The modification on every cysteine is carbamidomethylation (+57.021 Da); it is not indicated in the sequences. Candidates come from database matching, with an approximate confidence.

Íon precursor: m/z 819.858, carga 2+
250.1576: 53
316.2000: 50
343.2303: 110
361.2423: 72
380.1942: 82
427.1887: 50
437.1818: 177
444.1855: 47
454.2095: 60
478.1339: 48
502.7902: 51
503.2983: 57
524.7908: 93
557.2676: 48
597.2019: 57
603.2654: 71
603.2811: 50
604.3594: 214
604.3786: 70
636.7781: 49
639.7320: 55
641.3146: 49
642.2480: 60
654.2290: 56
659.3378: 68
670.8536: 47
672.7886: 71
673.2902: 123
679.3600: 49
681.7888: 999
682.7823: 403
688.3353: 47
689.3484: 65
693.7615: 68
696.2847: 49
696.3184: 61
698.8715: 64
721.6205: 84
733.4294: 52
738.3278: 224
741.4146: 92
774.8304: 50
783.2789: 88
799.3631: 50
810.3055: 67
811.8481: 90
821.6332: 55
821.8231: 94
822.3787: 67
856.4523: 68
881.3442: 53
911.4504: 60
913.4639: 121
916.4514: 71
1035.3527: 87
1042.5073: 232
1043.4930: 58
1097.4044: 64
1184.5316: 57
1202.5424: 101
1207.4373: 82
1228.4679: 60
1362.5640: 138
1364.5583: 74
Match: YICCGEDHTAALTK, probability 0.99
Modifications: only the fixed ones
Theoretical neutral mass: 1637.7178 Da
Backbone bonds with an ion: 11 of 13
Termini: one end was not made by the enzyme
Residues whose order the peaks leave open: T9-A10, T13-K14
Assignments: 681.7888 -> y12 2+; 1042.5073 -> y10; 738.3278 -> y13 2+; 604.3594 -> y6; 437.1818 -> b3; 1362.5640 -> y12; 343.2303 -> y3-H2O; 1202.5424 -> y11; 741.4146 -> y7; 783.2789 -> b6; 1035.3527 -> b8; 1207.4373 -> b10; 361.2423 -> y3; 672.7886 -> y12-H2O 2+; 856.4523 -> y8; 1184.5316 -> y11-H2O; 597.2019 -> b4; 654.2290 -> b5; 639.7320 -> b11 2+; 696.2847 -> b12 2+

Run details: Sample conditions: organism: Macaca fascicularis; material: sperm. For digestion, trypsin was used. Data acquired on timsTOF Pro.